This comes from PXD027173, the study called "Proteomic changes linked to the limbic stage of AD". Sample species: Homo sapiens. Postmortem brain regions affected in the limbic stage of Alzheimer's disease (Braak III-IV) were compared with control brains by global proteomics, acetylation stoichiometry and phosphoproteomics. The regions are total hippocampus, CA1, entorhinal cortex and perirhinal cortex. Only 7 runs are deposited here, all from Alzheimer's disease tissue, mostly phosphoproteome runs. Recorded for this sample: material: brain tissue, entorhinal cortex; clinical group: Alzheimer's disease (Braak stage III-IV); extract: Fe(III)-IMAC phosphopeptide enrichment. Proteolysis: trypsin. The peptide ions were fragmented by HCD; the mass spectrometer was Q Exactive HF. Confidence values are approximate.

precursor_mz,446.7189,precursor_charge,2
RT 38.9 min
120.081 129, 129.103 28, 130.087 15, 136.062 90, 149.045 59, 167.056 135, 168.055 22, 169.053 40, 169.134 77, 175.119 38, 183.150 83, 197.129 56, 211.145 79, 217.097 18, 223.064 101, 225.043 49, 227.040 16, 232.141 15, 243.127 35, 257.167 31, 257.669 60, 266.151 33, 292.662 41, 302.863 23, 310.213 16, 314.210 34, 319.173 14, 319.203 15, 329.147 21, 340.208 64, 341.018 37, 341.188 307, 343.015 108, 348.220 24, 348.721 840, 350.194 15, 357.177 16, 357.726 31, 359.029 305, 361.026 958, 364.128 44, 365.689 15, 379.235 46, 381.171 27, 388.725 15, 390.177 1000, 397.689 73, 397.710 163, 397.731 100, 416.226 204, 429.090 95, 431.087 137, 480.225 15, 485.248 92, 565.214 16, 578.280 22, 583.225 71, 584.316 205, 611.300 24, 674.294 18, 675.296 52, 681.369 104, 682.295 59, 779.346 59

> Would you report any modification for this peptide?
Yes. The peptide carries the following: phosphorylation on S4.

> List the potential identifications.
LPVS[Phospho]PSGR, 0.99

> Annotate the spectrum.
[(175.119, "y1"), (183.150, "a2"), (211.145, "b2"), (232.141, "y2"), (243.127, "y5-H3PO4(2+)"), (292.662, "y6-H3PO4(2+)"), (310.213, "b3"), (319.173, "y3"), (341.188, "y7-H3PO4(2+)"), (364.128, "int(PVS[Phospho])"), (379.235, "b4-H3PO4"), (381.171, "y7-H2O(2+)"), (390.177, "y7(2+)"), (397.731, "prec-H3PO4(2+)"), (416.226, "y4"), (485.248, "y5-H3PO4"), (565.214, "y5-H2O"), (583.225, "y5"), (584.316, "y6-H3PO4"), (681.369, "y7-H3PO4"), (682.295, "y6"), (779.346, "y7")]

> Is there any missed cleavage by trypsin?
Zero.